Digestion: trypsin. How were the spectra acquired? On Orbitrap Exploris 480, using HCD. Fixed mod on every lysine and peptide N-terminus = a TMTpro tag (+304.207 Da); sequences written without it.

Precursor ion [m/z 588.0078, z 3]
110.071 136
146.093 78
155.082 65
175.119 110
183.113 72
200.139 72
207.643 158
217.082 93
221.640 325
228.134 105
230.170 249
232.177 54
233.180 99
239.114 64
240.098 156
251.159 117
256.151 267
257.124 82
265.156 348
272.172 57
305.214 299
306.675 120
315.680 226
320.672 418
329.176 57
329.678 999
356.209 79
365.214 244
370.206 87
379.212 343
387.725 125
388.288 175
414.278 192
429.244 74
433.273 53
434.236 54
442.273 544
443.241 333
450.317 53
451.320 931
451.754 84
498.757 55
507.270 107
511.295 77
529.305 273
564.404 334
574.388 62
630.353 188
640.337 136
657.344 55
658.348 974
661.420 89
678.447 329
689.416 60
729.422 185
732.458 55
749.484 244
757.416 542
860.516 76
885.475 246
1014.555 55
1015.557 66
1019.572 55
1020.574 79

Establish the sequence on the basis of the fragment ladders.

The precursor is at m/z 588.0078, its charge is 3+, and its neutral mass is 1761.002 Da.

y ladder as read from the C-terminus, with water plus a proton (19.018) as the base:
y1 451.320: +432.302 = K(+304.21)
y2 564.404: +113.084 = L/I
y3 678.447: +114.043 = N
y4 749.484: +71.037 = A
From the last y ion to the whole peptide (MH+): 1012.52 = unidentified residues

b ladder, read from the N-terminal end, beginning with a proton (1.007):
b1 442.273: +441.266 = H with the terminal +304.21
b2 529.305: +87.032 = S
b3 658.348: +129.043 = E
b4 757.416: +99.068 = V
b5 885.475: +128.059 = Q

Joining the ladders at b 885.475 and y 749.484: 128.06 = Q

This spectrum was matched to HSEVQQANLK, which has a computed mass of 1761.003 Da. The steps do not tell L from I, so the letters chosen there are not shown by the ladders.

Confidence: 99%
Annotated peaks:
329.678  b3++
658.348  b3
451.320  y1
442.273  b1
757.416  b4
320.672  b3-H2O++
265.156  b2++
379.212  b4++
564.404  y2
443.241  b5++
678.447  y3
221.640  b1++
305.214  tag ion
529.305  b2
256.151  b2-H2O++
885.475  b5
749.484  y4
414.278  a1
630.353  a3
729.422  a4
640.337  b3-H2O
110.071  H immonium
507.270  b6++
228.134  internal-VQ
217.082  internal-SE
661.420  y3-NH3
370.206  b4-H2O++
257.124  internal-QQ
511.295  b2-H2O
860.516  y5-NH3
200.139  internal-VQ-CO
732.458  y4-NH3
498.757  b6-NH3++
434.236  b5-H2O++